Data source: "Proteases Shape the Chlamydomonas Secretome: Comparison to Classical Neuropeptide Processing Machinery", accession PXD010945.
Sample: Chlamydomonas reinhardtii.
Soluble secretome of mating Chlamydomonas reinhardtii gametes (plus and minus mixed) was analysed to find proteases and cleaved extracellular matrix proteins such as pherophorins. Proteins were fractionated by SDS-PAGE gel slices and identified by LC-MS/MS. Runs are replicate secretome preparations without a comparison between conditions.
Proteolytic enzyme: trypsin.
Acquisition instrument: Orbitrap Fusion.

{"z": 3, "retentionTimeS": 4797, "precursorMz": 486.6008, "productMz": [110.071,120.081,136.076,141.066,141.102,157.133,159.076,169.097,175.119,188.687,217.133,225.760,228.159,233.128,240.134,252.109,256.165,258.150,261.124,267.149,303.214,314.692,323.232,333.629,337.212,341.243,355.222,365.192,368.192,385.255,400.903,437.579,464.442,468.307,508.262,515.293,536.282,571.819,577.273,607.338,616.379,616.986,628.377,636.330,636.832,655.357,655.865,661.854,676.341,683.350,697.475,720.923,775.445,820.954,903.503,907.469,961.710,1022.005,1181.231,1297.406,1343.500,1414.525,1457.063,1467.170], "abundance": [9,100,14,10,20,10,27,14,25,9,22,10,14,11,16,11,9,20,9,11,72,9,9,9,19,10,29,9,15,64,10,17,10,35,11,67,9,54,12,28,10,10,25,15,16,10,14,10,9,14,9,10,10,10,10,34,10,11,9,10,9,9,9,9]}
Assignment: FPAPAAGAFLPDKR
Estimated probability: 99%
PTMs: none
Explained intensity: 48%
Bonds covered: 9 of 13
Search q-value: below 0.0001
Source protein: Acyl-[acyl-carrier-protein] hydrolase (CHLRE_06g256750v5, A8HY17)
Taxon: Chlamydomonas reinhardtii
Measured neutral mass: 1456.781 Da
Fragment ions: y1 175.119, y2 303.214, y4 515.293, y4++ 258.150, y5 628.377, y5++ 314.692, y6 775.445, y8 903.503, y11++ 571.819, y12++ 607.338, y13++ 655.865, y13+++ 437.579, b8 683.350, a2 217.133, a8 655.357, int PA-CO 141.102, int PA 169.097, int APA 240.134, int PAAGA 368.192, immonium F 120.081